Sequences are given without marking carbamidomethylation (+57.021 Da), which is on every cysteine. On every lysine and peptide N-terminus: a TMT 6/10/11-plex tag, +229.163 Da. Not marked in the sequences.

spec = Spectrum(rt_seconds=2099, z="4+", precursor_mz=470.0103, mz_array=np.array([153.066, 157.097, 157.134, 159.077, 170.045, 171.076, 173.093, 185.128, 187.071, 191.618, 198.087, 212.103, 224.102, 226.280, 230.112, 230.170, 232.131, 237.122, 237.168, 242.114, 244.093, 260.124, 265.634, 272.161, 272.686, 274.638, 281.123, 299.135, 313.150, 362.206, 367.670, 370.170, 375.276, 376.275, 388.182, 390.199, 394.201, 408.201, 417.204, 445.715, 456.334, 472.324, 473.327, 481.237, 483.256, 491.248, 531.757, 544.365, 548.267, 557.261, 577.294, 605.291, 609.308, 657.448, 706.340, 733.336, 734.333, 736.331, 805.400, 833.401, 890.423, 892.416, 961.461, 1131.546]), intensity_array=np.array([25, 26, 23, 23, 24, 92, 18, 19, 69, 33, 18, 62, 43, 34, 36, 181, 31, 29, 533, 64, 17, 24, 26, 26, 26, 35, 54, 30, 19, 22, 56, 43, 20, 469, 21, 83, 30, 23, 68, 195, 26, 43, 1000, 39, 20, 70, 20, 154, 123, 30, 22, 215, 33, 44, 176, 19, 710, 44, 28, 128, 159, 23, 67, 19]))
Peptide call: CTGGEVGATSALAPK
Confidence in the match: very strong, 99%
Other possibilities: none in contention
Mods: only the fixed ones | Calculated monoisotopic mass: 1876.0130 Da | Backbone bonds with an ion: 12 of 14 | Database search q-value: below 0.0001 | Source protein: Large ribosomal subunit protein uL11 (RPL12, P30050) | Residues: 17-31 | Protein's organism: Homo sapiens | Neutral mass: 1876.012 Da
Fragment matches: {"int VG": 157.10, "int AL-CO": 157.13, "int TG": 159.08, "int AT": 173.09, "int AL": 185.13, "int GE": 187.07, "int GAT-H2O": 212.10, "int GAT": 230.11, "tag ion": 230.17, "y2(2+)": 237.17, "int ATS-H2O": 242.11, "int GGE": 244.09, "int ATS": 260.12, "int SAL": 272.16, "y3(2+)": 272.69, "a1": 362.21, "y1": 376.28, "b1": 390.20, "y2": 473.33, "b2": 491.25, "y3": 544.37, "b3": 548.27, "a4": 577.29, "b4": 605.29, "y4": 657.45, "a5": 706.34, "b5": 734.33, "a6": 805.40, "b6": 833.40, "b7": 890.42, "b8": 961.46}

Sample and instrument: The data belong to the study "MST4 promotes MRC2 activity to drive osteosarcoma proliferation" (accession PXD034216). Sample: Homo sapiens. Sample details: strain: SaOS-2; material: osteosarcoma cells; tmt mix: MST4 overexpression and empty vector control, three replicates each. The proteins had been digested by trypsin. Setup: Orbitrap Fusion, HCD.